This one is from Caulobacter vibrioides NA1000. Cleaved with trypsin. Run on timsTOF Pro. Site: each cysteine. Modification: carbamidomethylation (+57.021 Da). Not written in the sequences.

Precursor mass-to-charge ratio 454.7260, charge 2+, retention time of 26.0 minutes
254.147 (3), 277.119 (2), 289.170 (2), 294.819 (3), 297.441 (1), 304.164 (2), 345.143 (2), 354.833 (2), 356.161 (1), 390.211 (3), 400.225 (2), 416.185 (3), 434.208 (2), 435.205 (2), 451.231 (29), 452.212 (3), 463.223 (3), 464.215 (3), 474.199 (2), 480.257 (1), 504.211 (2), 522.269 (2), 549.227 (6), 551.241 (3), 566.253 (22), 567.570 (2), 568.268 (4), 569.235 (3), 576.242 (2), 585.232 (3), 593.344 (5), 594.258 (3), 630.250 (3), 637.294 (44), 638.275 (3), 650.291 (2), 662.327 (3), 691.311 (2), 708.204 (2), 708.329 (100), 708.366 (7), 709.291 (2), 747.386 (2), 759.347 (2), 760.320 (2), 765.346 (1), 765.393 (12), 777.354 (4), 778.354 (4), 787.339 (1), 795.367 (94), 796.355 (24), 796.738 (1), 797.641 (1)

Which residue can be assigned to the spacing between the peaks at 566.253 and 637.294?
gap=71.041; residue=alanine (A); residue mass=71.037

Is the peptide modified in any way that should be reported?
None.

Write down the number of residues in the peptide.
Residues: 8.

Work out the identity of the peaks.
254.147 -> b3-H2O, 277.119 -> internal FE, 304.164 -> y2, 345.143 -> internal SAAD, 434.208 -> y3-NH3, 451.231 -> y3, 549.227 -> y4-NH3, 566.253 -> y4, 637.294 -> y5, 691.311 -> y6-NH3, 708.329 -> y6, 777.354 -> y7-H2O, 795.367 -> y7

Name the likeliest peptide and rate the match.
1. LSAADFER (very high, 99%)

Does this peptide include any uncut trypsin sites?
There are none.

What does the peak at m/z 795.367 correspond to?
Ion: y7. m/z: 795.367. Corresponds to the last 7 residues (SAADFER), charge 1+.

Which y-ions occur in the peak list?
y2, y3, y4, y5, y6 and y7.

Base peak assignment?
The m/z 708.329 peak is y6, meaning the last 6 residues (AADFER), charge 1+.